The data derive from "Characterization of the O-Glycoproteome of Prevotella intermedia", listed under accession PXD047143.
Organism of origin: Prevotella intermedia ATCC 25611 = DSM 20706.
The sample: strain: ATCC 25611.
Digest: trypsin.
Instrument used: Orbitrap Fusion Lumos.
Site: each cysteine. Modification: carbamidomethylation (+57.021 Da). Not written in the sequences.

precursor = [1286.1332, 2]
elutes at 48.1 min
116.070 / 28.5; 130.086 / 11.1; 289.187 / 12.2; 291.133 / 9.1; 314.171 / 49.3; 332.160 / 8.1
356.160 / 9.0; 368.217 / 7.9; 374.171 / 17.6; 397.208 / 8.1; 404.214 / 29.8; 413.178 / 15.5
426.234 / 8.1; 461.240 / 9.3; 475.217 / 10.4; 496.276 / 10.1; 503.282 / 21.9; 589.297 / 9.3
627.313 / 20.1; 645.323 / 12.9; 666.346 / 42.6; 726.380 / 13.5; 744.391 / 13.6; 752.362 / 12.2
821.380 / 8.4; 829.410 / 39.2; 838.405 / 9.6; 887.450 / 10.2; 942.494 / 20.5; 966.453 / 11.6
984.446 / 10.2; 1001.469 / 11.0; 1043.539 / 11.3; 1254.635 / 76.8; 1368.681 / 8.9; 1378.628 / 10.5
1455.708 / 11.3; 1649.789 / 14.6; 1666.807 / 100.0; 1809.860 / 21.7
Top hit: GIE(me)FTTVE(me)PNSNPNTLYYVDAAK
Est. probability: 0.85
Molecular formula: C116H175N27O39
Calculated monoisotopic mass: 2570.2540 Da
Precursor error: -0.9 ppm
Intensity explained: 75%
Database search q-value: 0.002
Order not shown by the fragments: G1-E3, T5-V7, P9-N10, P13-N14, A21-K23
Interpreted peaks: y(15) at 1666.807; y(11) at 1254.635; b(3) at 314.171; y(6) at 666.346; y(7) at 829.410; y(4) at 404.214; y(5) at 503.282; y(16) at 1809.860; y(8) at 942.494; int. PNSN at 413.178; y(15)-17 at 1649.789; b(7)-18 at 744.391; b(6)-18 at 645.323; int. PNTLYY at 752.362; y(3) at 289.187; y(13) at 1455.708; y(9) at 1043.539; y(1)-17 at 130.086; b(8)-18 at 887.450; int. PNTLY at 589.297; b(4) at 461.240; int. E(me)F at 291.133; y(12) at 1368.681; int. PNTL at 426.234